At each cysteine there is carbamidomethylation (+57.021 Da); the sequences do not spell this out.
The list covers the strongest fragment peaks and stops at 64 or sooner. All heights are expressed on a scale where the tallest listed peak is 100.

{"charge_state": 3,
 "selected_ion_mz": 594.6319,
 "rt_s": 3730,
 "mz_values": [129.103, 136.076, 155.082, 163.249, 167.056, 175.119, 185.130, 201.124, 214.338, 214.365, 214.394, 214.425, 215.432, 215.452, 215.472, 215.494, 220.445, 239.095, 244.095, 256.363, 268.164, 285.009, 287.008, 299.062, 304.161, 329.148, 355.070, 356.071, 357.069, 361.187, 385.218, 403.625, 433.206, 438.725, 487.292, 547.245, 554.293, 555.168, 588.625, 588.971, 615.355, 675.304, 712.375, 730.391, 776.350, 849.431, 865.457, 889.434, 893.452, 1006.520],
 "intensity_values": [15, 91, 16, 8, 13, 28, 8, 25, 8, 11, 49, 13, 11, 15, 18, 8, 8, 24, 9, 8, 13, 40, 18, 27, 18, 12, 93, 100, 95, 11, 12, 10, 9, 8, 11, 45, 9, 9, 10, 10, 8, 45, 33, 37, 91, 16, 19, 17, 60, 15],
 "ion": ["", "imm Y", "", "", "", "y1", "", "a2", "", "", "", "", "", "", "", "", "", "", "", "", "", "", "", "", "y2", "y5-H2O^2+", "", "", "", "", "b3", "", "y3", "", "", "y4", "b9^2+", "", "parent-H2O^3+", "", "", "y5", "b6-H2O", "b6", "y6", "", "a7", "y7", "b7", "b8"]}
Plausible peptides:
1. DIRFPTYLTQNEER: 0.99
Share of listed intensity explained: 45%; Bonds covered: 9 of 13; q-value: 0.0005; Protein: Uncharacterized protein YGR130C (YGR130C, P53278); Residues: 111-124; Protein's organism: Saccharomyces cerevisiae; Measured neutral mass: 1780.874 Da; Order not shown by the fragments: D1-R3, F4-T6

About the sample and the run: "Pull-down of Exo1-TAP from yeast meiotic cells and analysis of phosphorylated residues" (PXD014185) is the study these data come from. The sample is from Saccharomyces cerevisiae. Recorded for this sample: strain: VBD2070; material: meiotic cells; genotype: ndt80 deletion, Exo1-TAP, inducible CDC5; treatment: CDC5 induction; time: 8 h 15 min in meiosis (1 h 15 min after CDC5 induction); medium: sporulation medium; extract: Exo1-TAP pull-down, excised gel band. Cleavage enzyme: trypsin. Spectra were acquired by HCD fragmentation; the instrument was Q Exactive HF-X.